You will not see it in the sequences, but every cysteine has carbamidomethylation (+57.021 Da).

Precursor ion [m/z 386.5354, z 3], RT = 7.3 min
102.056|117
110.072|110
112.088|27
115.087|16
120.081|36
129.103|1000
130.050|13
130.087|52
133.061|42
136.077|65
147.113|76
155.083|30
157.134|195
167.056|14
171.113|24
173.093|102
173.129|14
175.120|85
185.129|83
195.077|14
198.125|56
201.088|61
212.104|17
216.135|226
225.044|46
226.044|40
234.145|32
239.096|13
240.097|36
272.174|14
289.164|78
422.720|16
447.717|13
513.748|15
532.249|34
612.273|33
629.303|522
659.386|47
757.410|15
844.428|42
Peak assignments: 175.120 [y1], 289.164 [y2], 532.249 [y4], 629.303 [y5], 844.428 [y7], 422.720 [y7++], 185.129 [b2], 612.273 [y5-NH3], 157.134 [a2], 102.056 [E immonium], 112.088 [R-NH3 immonium]
Best match: LAESKPNENR (prob. 99%)
Modifications: none
Elemental formula: C47H80N16O18
Precursor mass error: +0.6 ppm
Explained intensity: 36%
Organism: Homo sapiens
Measured neutral mass: 1156.584 Da

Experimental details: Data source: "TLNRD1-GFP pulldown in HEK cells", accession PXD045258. Source organism: Homo sapiens. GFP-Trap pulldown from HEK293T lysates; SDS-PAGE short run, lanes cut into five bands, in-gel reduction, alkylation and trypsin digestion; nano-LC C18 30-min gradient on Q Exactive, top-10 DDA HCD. Sample details: strain: HEK293T; material: cell lysate; genotype: transient expression of GFP-TLNRD1; treatment: GFP-TLNRD1 bait; medium: DMEM with 10% fetal bovine serum; extract: GFP-Trap pulldown. The protein sample was treated with trypsin for digestion. Acquisition details: instrument Orbitrap Fusion Lumos, fragmentation HCD.